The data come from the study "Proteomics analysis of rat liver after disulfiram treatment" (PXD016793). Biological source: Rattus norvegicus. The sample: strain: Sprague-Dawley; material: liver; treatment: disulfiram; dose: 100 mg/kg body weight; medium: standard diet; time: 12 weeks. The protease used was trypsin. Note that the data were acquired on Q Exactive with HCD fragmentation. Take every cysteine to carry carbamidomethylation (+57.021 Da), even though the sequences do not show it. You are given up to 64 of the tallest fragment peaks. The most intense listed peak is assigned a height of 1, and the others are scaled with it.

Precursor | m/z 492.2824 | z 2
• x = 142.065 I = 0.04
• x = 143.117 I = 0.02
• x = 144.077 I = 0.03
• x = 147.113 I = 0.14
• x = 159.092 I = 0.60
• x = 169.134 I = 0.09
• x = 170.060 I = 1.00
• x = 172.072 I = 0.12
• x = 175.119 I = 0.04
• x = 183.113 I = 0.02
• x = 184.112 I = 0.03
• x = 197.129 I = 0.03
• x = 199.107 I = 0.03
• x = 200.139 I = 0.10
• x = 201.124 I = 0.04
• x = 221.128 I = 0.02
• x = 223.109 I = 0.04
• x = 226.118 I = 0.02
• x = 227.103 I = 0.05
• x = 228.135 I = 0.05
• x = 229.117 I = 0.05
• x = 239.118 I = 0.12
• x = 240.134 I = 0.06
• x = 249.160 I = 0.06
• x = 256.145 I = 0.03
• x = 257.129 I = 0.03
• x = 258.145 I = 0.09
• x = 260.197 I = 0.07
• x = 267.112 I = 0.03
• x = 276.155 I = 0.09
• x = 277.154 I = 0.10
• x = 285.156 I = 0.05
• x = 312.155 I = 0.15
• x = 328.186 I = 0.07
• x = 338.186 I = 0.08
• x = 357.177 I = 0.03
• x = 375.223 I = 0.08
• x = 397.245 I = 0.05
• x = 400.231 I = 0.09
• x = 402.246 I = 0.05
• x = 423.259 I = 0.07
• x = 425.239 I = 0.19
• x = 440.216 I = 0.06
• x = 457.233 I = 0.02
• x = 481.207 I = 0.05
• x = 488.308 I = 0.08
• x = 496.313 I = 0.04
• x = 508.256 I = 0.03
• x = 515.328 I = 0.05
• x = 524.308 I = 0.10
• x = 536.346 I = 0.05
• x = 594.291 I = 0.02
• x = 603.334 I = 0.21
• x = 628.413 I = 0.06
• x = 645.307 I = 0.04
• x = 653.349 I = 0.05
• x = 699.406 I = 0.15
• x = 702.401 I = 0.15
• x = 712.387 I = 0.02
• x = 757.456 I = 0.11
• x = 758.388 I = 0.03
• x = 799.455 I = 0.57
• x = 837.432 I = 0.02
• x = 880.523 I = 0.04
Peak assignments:
699.41	y5
147.11	y1
172.07	b2
423.26	y3
260.20	y2
536.35	y4
285.16	b3
144.08	a2
Sequence: NGIYLYLK [highly likely]
Backbone bonds with an ion: 6 of 7; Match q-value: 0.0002; Precursor neutral mass: 982.550 Da; Order not shown by the fragments: N1-G2
Probably mixed in: WPVDLVEK/2 at m/z 493.27, with y2 276.16, y3 375.22, y4 488.31, y5 603.33, y6 702.40, y7 799.46